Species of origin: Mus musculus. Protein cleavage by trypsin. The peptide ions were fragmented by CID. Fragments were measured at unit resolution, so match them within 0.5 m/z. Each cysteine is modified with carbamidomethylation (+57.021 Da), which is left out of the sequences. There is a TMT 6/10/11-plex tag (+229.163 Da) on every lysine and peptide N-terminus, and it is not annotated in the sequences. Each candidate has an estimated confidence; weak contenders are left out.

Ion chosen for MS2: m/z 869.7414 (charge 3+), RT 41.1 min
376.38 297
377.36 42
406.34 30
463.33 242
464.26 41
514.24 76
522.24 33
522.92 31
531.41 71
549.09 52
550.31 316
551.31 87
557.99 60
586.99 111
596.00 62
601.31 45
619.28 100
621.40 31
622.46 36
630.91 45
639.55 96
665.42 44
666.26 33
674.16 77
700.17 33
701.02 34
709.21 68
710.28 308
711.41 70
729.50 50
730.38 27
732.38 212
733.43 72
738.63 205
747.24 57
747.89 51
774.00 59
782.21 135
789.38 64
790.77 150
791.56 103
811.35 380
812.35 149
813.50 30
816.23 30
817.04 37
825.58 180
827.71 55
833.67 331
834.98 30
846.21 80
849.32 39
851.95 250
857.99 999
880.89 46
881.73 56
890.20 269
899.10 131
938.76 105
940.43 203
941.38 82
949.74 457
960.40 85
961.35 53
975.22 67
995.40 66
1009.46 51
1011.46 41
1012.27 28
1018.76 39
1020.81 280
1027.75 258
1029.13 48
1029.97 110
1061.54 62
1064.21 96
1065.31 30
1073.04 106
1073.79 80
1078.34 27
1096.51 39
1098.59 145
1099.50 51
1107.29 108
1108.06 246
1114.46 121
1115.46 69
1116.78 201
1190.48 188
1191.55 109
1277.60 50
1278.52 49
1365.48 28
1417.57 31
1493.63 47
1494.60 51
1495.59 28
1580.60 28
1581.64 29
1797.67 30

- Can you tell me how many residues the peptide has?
  It has 21 residues.

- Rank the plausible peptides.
  SSSQLGGNTESSESSETCSSK, probability 0.99

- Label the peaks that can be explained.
  y(1) 376.38
y(1)+i 377.36
y(2) 463.33
y(2)+i 464.26
y(7)^2 514.24
y(3) 550.31
y(3)+i 551.31
b(10)-18^2 586.99
b(4)-18 601.31
b(4) 619.28
b(11)^2 639.55
y(11)^2 709.21
y(4) 710.28
y(4)+i 711.41
b(5) 732.38
b(5)+i 733.43
y(12)^2 774.00
b(6) 789.38
b(14)^2 790.77
y(5) 811.35
y(5)+i 812.35
b(15)-18^2 825.58
b(16)^2 899.10
y(16)^2 938.76
y(6) 940.43
y(6)+i 941.38
b(17)^2 949.74
b(8) 960.40
b(8)+i 961.35
y(7)-18 1009.46
b(9) 1061.54
b(19)-18^2 1064.21
b(19)^2 1073.04
y(8)-18 1096.51
y(8) 1114.46
y(8)+i 1115.46
b(20)^2 1116.78
b(10) 1190.48
b(10)+i 1191.55
b(11) 1277.60
b(11)+i 1278.52
y(11) 1417.57
b(13) 1493.63
b(13)+i 1494.60
b(14) 1580.60
b(14)+i 1581.64

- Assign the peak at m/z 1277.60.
  The ion b(11) gives the peak at m/z 1277.60; it corresponds to the first 11 residues (SSSQLGGNTES), charge 1+.

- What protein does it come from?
  CCR4-NOT transcription complex subunit 10 (Cnot10, Q8BH15), residues 487 to 507.

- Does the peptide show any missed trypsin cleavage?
  None.